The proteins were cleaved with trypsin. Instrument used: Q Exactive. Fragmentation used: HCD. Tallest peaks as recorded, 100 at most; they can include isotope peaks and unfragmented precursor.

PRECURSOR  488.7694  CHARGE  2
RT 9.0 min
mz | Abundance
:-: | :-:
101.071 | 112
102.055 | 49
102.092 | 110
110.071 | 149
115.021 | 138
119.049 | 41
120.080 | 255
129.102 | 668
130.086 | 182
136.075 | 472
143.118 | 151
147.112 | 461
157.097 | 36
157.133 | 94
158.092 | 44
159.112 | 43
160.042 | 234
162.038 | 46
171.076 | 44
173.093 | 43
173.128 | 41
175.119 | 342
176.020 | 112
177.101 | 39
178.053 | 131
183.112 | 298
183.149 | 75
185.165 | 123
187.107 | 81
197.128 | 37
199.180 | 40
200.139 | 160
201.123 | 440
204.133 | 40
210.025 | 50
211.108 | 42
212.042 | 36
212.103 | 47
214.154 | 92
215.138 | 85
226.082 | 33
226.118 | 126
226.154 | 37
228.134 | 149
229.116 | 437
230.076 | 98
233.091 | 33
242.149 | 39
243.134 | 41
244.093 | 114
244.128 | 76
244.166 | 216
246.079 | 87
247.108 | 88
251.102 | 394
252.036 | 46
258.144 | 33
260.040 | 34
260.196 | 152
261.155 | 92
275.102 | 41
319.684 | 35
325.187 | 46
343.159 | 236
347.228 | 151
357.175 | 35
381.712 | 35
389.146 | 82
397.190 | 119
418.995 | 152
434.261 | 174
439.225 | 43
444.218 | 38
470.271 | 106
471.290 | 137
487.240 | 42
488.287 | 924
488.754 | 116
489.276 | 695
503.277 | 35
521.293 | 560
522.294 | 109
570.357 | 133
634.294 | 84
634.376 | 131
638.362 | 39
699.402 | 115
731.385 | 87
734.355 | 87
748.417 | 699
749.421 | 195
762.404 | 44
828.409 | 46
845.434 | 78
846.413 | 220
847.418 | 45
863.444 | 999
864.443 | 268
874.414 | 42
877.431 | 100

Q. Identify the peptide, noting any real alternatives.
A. IDNLSSSLK
Chance of being right: 0.99

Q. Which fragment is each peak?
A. 147.112: y1 | 260.196: y2 | 347.228: y3 | 434.261: y4 | 521.293: y5 | 634.376: y6 | 748.417: y7 | 863.444: y8 | 229.116: b2 | 343.159: b3 | 129.102: y1-H2O | 130.086: y1-NH3 | 503.277: y5-H2O | 731.385: y7-NH3 | 845.434: y8-H2O | 846.413: y8-NH3 | 211.108: b2-H2O | 201.123: a2 | 522.294: y5 M+1 | 749.421: y7 M+1 | 847.418: y8-NH3 M+1 | 864.443: y8 M+1

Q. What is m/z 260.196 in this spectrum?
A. The peak at m/z 260.196 is y2: the last 2 residues (LK), charge 1+.